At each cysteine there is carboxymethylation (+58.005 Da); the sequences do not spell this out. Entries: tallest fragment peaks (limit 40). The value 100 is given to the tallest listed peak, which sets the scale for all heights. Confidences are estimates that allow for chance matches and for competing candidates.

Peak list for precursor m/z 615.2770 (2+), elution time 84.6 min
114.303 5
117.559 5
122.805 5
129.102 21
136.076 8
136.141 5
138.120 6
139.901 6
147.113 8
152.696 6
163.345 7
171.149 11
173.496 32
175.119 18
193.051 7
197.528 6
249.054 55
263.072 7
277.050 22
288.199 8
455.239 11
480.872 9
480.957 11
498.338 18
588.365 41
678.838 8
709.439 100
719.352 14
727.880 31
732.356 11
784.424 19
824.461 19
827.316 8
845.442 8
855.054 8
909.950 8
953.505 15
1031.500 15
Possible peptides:
- DCEDPNPLIR | 99%
Mods: only the fixed ones; Chemical formula: C50H80N14O20S; Calculated monoisotopic mass: 1228.5394 Da; Error: +0.0 ppm; Share of listed intensity explained: 42%
Explained peaks: 175.119: y1, 288.199: y2, 498.338: y4, 709.439: y6, 824.461: y7, 953.505: y8, 277.050: b2, 249.054: a2

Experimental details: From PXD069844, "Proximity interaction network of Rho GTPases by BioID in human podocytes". Source species: Homo sapiens. The sample: material: immortalized podocytes, streptavidin pulldown. Protease: trypsin. Spectrometer: Orbitrap Fusion.